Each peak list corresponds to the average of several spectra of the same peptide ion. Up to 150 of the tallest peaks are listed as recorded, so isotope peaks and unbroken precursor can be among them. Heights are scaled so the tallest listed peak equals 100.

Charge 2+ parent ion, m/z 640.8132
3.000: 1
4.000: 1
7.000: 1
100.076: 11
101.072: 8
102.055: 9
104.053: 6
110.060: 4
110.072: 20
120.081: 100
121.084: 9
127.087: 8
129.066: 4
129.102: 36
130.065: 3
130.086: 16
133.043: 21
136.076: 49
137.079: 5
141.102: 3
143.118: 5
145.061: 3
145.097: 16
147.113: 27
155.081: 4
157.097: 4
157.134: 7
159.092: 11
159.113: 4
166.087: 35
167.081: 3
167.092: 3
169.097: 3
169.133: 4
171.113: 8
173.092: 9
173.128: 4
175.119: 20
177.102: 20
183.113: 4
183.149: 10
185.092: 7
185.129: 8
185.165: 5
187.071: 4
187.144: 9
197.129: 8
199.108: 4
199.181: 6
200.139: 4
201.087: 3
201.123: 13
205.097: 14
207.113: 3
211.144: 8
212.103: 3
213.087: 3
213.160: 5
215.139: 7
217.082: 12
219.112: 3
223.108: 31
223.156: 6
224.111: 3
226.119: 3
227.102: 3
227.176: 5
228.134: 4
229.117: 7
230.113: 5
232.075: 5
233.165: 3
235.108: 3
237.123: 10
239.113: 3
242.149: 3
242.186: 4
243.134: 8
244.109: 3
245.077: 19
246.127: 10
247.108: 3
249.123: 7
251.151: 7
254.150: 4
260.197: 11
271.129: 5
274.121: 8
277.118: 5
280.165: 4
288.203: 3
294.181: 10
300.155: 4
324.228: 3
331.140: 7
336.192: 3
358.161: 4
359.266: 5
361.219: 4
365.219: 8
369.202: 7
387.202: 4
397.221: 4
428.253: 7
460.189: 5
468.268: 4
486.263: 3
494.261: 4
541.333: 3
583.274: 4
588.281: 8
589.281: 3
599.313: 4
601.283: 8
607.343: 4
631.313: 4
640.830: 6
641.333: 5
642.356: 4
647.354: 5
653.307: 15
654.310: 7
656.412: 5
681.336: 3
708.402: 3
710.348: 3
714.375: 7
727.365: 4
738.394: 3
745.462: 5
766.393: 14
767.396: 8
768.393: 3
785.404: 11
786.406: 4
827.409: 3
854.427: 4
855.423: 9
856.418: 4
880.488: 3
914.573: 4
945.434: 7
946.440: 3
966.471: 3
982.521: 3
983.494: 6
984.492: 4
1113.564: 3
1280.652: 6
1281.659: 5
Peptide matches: {"DELKDLAC[Carbamidomethyl]LGF": "almost certain, 99%"}
Mods: carbamidomethylation on C8; Theoretical neutral mass: 1279.6118 Da; Matched intensity: 28%; Organism: Escherichia coli; Order not fixed by the main ion series: D1-E2, K4-D5, L6-A7
Peak assignments: y1+ = 166.087, y2+ = 223.108, y3+ = 336.192, b2+ = 245.077, b3+ = 358.161, b5+ = 601.283, b7+ = 785.404, b8+ = 945.434, y2-H2O+ = 205.097, b5-H2O+ = 583.274, a2+ = 217.082, int. DLA = 300.155, int. C[Carbamidomethyl]LG = 331.140, int. KDLA = 428.253, int. DLAC[Carbamidomethyl] = 460.189, int. ELKD = 486.263, immonium E = 102.055, immonium F = 120.081, immonium C(cam) = 133.043, immonium F isotope = 121.084, y1+ isotope = 167.092, y2+ isotope = 224.111, b7+ isotope = 786.406, b8+ isotope = 946.440

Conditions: Material from Escherichia coli was analysed. The experiment used HCD for fragmentation.